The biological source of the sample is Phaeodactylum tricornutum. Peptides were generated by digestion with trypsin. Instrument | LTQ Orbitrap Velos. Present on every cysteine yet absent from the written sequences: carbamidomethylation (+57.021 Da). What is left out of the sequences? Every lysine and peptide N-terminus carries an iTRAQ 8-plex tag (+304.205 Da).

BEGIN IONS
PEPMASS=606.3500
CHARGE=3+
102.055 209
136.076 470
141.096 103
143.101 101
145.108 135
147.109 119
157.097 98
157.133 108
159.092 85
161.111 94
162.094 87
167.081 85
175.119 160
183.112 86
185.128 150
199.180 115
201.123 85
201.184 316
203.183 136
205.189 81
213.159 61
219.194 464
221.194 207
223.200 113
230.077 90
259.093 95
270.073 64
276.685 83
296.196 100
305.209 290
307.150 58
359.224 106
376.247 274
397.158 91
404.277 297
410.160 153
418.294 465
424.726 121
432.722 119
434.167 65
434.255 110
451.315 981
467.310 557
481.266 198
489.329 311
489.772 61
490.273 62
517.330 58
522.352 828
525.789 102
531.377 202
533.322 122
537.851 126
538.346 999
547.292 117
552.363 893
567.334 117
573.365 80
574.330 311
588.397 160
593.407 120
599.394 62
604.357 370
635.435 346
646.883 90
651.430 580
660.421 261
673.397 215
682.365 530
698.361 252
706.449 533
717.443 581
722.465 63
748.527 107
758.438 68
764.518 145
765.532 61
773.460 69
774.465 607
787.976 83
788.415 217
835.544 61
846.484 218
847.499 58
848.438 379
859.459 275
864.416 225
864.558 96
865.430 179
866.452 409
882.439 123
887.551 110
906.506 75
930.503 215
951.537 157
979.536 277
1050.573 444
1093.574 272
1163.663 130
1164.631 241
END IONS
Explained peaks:
102.055 → immonium E
175.119 → y1
434.255 → b1
533.322 → b2
574.330 → y5
604.357 → b3
673.397 → y6
717.443 → b4
774.465 → b5
788.415 → y7
859.459 → y8
887.551 → b6
930.503 → y9
Possible sequences:
  EVALGLAADVGTLQR (0.99)
PTMs: only the fixed ones | Precursor mass error: -4.4 ppm | Backbone bonds with an ion: 11 of 14 | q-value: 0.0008 | From protein: Uncharacterized protein (PTTT1_LOCUS24627, A0A8J9X3U0) | Location: 160-174